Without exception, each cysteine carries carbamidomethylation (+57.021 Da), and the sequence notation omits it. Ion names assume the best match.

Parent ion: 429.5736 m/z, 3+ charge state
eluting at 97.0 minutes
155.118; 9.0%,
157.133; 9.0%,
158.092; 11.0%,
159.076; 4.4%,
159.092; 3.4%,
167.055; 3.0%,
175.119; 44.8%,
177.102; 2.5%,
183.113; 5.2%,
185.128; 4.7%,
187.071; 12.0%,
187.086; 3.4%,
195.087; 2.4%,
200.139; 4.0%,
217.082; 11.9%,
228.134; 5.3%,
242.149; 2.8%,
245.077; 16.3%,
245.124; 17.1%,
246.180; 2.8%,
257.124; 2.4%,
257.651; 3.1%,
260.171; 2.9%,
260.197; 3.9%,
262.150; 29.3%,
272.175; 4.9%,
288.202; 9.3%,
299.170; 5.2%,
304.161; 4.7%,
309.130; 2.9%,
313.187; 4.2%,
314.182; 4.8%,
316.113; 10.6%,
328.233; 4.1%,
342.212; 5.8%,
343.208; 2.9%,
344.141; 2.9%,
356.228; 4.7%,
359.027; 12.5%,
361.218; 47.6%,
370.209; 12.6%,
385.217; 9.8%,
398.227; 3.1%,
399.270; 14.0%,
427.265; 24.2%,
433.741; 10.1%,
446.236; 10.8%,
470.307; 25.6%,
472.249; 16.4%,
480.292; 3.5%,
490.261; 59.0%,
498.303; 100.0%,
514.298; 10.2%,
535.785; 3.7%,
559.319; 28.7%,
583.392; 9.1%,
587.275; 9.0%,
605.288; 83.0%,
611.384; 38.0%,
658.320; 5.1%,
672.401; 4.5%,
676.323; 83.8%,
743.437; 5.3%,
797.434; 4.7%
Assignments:
- 175.119: y1
- 262.150: y2
- 361.218: y3
- 490.261: y4
- 605.288: y5
- 676.323: y6
- 356.228: b4
- 427.265: b5
- 498.303: b6
- 611.384: b7
- 158.092: y1-NH3
- 245.124: y2-NH3
- 343.208: y3-H2O
- 472.249: y4-H2O
- 587.275: y5-H2O
- 480.292: b6-H2O
- 328.233: a4
- 399.270: a5
- 470.307: a6
- 583.392: a7
- 157.133: int. IA-CO
- 159.076: int. AD-CO
- 185.128: int. IA
- 187.071: int. AD
- 217.082: int. DE-CO
- 228.134: int. GGI
- 242.149: int. GIA
- 245.077: int. DE
- 299.170: int. GGIA
- 313.187: int. GIAA
- 316.113: int. ADE
- 344.141: int. DEV
Peptide: KGGIAAIADEVSR
Estimated probability: 50%
Could also be: KGGLAAIADEVSR (confidence 50%)
Measured neutral mass: 1285.699 Da

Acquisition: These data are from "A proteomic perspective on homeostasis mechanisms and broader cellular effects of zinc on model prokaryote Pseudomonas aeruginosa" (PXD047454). The biological source of the sample is Pseudomonas aeruginosa PAO1. The sample: material: cells; medium: M9 minimal medium; time: 16 h (mid-log phase). Cleavage enzyme: trypsin. The experiment used Q Exactive as its mass spectrometer.